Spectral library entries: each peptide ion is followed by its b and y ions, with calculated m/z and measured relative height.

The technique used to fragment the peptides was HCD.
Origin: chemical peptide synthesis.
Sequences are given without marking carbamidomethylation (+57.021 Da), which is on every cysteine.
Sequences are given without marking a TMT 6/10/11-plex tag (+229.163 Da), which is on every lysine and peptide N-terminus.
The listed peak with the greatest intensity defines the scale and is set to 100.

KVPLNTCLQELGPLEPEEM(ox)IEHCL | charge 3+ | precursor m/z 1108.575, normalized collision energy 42
292.13 23 y2+
294.22 13 b1++
336.16 2 y5++
343.75 31 b2++
392.28 5 b3++
429.19 43 y3+
448.82 23 b4++
505.84 61 b5++
556.37 43 b6++
558.23 11 y4+
587.43 100 b1+
636.38 85 b7++
671.32 5 y5+
686.50 72 b2+
692.92 36 b8++
756.95 37 b9++
783.55 2 b3+
818.35 12 y6+
821.47 17 b10++
896.63 11 b4+
906.53 3 b12++
947.40 2 y7+
1010.68 17 b5+
1111.72 6 b6+
1173.49 4 y9+
1214.55 2 y20++
1271.75 7 b7+
1384.84 4 b8+
1512.90 2 b9+
1641.94 2 b10+

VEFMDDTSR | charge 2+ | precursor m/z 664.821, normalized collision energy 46
175.12 100 y1+
262.15 19 y2+
329.24 39 b1+
363.20 78 y3+
458.28 81 b2+
478.23 30 y4+
593.25 4 y5+
605.35 43 b3+
724.29 4 y6+
736.39 7 b4+
851.42 12 b5+
871.36 4 y7+
966.44 9 b6+

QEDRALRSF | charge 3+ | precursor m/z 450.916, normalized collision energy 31
120.08 30 Imm-F
166.09 26 y1+
253.12 13 y2+
358.23 35 b1+
375.22 61 y6++
379.70 22 b4++
409.22 13 y3+
415.22 9 b5++
432.74 96 y7++
471.76 17 b6++
487.27 100 b2+
497.26 4 y8++
522.30 30 y4+
593.34 52 y5+
602.30 70 b3+

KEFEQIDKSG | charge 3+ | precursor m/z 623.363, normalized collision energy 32
294.22 12 b1++
358.74 35 b2++
432.27 23 b3++
496.79 70 b4++
520.33 100 y3+
560.82 85 b5++
587.43 8 b1+
635.36 85 y4+
674.88 78 b7++
748.44 36 y5+
876.50 40 y6+
992.58 25 b4+
1005.54 20 y7+
1120.64 17 b5+
1152.61 10 y8+
1348.75 11 b7+

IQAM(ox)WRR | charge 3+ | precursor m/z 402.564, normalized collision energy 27
166.11 4 y2++
175.12 100 y1+
259.15 40 y3++
331.22 11 y2+
332.67 2 y4++
343.25 38 b1+
368.19 4 y5++
432.22 8 y6++
471.31 63 b2+
516.29 37 b6++
517.30 15 y3+
542.35 57 b3+
689.39 6 b4+

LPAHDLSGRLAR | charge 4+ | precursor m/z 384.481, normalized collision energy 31
175.12 13 y1+
246.16 6 y2+
286.68 2 y5++
324.71 7 b4++
330.20 11 y6++
342.19 38 y9+++
343.25 71 b1+
359.24 6 y3+
382.22 18 b5++
386.74 61 y7++
392.89 2 b9+++
398.22 4 y11+++
438.76 2 b6++
440.31 13 b2+
444.26 100 y8++
482.28 1 b7++
511.34 75 b3+
512.79 32 y9++
548.30 10 y10++
596.83 6 y11++
659.39 2 y6+
772.48 1 y7+
887.51 1 y8+

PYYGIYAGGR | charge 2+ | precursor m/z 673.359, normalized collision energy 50
175.12 90 y1+
232.14 13 y2+
289.16 30 y3+
327.22 7 b1+
360.20 24 y4+
490.29 68 b2+
523.26 14 y5+
653.35 46 b3+
693.37 10 y7+
710.37 100 b4+
823.46 12 b5+
856.43 7 y8+

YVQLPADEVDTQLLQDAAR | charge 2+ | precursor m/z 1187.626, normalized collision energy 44
175.12 33 y1+
246.16 5 y2+
317.19 50 y3+
393.23 100 b1+
432.22 7 y4+
492.30 62 b2+
560.28 3 y5+
620.36 70 b3+
673.36 5 y6+
733.44 19 b4+
786.45 4 y7+
901.53 2 b6+
914.51 2 y8+
1015.55 21 y9+
1016.56 15 b7+
1130.58 2 y10+
1145.60 3 b8+
1229.65 2 y11+
1358.69 5 y12+
1359.70 4 b10+
1473.72 1 y13+
1641.81 3 y15+

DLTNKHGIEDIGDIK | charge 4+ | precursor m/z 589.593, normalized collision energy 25
245.18 5 y2++
376.28 35 y1+
389.90 2 b6+++
408.91 14 b7+++
446.60 14 b8+++
489.36 19 y2+
489.62 21 b9+++
515.82 5 b5++
527.96 100 b10+++
565.65 67 b11+++
566.33 19 y8++
584.35 19 b6++
584.66 30 b12+++
604.39 16 y3+
612.86 2 b7++
623.00 51 b13+++
660.70 19 b14+++
661.41 65 y4+
669.40 2 b8++
733.92 5 b9++
774.49 7 y5+
791.44 16 b10++
847.98 7 b11++
876.49 5 b12++
889.52 7 y6+
934.00 9 b13++
1018.56 9 y7+

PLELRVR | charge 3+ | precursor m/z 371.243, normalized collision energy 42
175.12 100 y1+
215.65 6 y3++
272.19 80 y4++
274.19 50 y2+
327.22 10 b1+
336.71 2 y5++
393.25 10 y6++
419.77 4 b5++
430.29 4 y3+
440.31 61 b2+
543.37 6 y4+
569.35 30 b3+
672.42 4 y5+
682.43 2 b4+
785.50 5 y6+

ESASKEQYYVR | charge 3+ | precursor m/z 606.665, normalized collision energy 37
175.12 100 y1+
274.19 5 y2+
359.21 20 b1+
437.25 7 y3+
446.24 11 b2+
481.29 17 b5++
517.28 11 b3+
545.81 33 b6++
600.31 14 y4+
604.31 6 b4+
607.84 5 y7++
609.84 87 b7++
651.36 5 y8++
686.87 13 y9++
691.37 64 b8++
728.37 21 y5+
730.39 37 y10++
772.90 44 b9++
822.44 38 b10++
857.42 8 y6+